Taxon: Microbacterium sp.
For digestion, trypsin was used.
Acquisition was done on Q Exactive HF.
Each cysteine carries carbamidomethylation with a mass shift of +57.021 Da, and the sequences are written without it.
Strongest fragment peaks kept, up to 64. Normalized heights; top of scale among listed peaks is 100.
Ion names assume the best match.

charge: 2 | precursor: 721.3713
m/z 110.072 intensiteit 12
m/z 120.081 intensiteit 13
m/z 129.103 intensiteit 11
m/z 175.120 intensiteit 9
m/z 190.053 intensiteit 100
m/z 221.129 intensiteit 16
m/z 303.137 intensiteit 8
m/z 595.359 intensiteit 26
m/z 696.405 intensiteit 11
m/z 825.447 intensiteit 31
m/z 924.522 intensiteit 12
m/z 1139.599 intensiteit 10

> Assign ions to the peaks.
m/z 110.072: H immonium
m/z 129.103: y1-H2O
m/z 190.053: b1
m/z 303.137: b2
m/z 595.359: y5
m/z 696.405: y6
m/z 825.447: y7
m/z 924.522: y8
m/z 1139.599: y10

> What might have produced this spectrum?
[Acetyl]-M[Oxidation]LNTVETPHLTK
Chance of being right: 0.99

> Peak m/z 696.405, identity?
m/z: 696.405 | Ion: y6 | Description: the last 6 residues (TPHLTK), charge 1+